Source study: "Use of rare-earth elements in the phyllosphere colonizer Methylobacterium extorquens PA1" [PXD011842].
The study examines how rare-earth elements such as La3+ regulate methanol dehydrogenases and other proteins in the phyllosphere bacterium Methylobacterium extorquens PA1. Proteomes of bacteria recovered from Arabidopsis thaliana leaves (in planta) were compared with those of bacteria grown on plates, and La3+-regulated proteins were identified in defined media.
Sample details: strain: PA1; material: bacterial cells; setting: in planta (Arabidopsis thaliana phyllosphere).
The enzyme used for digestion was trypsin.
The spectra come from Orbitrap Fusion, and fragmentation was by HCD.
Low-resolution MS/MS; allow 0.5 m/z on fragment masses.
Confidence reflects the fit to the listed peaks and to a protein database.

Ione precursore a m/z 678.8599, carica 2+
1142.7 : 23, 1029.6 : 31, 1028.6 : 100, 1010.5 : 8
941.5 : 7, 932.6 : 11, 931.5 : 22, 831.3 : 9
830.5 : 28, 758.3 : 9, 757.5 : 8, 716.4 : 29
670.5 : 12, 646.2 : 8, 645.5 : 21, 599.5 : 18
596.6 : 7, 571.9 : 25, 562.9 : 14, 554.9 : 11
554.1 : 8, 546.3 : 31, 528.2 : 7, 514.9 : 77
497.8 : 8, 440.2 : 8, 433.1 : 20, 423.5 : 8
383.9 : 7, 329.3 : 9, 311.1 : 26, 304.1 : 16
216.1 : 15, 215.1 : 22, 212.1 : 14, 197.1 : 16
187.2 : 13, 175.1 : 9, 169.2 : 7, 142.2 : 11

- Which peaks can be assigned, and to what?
  175.1 is y1 +R | 304.1 is y2 +E | 433.1 is y3 +E | 546.3 is y4 +L | 645.5 is y5 +V | 716.4 is y6 +A | 830.5 is y7 +N | 931.5 is y8 +T | 1028.6 is y9 +P | 514.9 is y9++ | 1142.7 is y10 +N | 571.9 is y10++ | 215.1 is b2 +IT | 329.3 is b3 +N | 528.2 is y4-H2O | 1010.5 is y9-H2O | 562.9 is y10-H2O++ | 197.1 is b2-H2O | 311.1 is b3-H2O | 187.2 is a2 | 831.3 is y7 iso1 | 932.6 is y8 iso1 | 1029.6 is y9 iso1

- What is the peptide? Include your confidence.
  ITNPTNAVLEER (confidence 99%)